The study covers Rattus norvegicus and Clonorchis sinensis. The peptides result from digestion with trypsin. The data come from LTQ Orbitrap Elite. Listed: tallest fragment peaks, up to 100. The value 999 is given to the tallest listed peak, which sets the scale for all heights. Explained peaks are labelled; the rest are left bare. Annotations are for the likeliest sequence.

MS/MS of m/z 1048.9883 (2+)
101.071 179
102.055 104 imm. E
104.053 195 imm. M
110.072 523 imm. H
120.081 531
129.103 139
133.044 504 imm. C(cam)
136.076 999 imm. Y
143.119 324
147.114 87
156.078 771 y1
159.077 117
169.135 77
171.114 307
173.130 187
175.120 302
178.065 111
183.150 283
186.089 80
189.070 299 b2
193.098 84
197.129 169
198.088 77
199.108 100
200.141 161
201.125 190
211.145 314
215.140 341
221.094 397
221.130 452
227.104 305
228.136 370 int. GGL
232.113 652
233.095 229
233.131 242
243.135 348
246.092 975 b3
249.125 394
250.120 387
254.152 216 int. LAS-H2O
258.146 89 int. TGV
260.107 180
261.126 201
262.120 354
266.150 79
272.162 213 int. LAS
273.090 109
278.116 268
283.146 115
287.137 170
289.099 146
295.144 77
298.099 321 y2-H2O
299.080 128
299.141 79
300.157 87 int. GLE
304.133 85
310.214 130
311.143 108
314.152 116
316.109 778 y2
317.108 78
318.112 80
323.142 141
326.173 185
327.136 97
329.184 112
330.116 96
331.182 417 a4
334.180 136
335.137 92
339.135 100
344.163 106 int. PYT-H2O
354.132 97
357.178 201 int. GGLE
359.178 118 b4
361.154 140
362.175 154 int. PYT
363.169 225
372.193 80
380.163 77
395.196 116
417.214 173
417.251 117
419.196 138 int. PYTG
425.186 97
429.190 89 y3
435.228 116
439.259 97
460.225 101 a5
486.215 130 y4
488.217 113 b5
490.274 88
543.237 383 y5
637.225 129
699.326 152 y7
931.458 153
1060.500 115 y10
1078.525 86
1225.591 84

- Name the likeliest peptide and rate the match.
  MGGLELASDYPYTGVGGIC[Carbamidomethyl]H
Assignment confidence: 0.99

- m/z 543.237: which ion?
  What appears at m/z 543.237 is y5, namely the last 5 residues (GGICH), charge 1+.

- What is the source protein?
  Cysteine protease (CP8, Q0ZM44, Clonorchis sinensis), residues 192 to 211 (other genes whose proteins hold it: 6).